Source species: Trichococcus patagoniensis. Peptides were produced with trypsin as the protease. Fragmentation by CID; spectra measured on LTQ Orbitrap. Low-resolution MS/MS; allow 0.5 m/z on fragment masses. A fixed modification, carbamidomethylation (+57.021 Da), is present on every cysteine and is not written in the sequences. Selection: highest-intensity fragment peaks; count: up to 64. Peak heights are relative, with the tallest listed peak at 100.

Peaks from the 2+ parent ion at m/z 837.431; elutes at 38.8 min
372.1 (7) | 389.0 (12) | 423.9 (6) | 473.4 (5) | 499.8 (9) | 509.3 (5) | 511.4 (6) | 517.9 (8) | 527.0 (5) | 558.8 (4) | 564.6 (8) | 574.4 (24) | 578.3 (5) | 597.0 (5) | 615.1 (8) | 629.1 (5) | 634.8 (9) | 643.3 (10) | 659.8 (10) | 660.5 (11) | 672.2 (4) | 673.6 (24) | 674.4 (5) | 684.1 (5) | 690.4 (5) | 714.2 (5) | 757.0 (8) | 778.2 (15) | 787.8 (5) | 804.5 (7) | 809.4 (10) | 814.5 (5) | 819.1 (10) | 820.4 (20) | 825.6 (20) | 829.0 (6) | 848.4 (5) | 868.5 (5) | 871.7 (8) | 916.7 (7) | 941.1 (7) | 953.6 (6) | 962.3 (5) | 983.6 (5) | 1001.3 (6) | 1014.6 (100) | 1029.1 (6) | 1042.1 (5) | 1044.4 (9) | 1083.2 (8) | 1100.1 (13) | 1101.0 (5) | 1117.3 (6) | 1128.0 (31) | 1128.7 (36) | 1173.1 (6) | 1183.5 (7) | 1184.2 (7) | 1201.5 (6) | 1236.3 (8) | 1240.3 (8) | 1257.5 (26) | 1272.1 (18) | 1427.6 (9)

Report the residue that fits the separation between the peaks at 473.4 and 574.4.
A residue mass of 101.0, that of threonine (T), matches the observed gap of 101.0.

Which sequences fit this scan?
VFGIENPEDVTANLR [99%]

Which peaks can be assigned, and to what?
y4 = 473.4 | y5 = 574.4 | b6-NH3 = 643.3 | b6 = 660.5 | y6 = 673.6 | y6 isotope = 674.4 | b8-H2O = 868.5 | y9 = 1014.6 | y10 = 1128.7 | b11-H2O = 1183.5 | b11 = 1201.5 | y11 = 1257.5 | y13 = 1427.6

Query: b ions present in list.
b6 and b11.

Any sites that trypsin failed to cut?
Missed sites: 0.

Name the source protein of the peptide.
DNA polymerase I (polA, A0A2T5IQV1), residues 695 to 709; it is shared, with other genes numbering 1.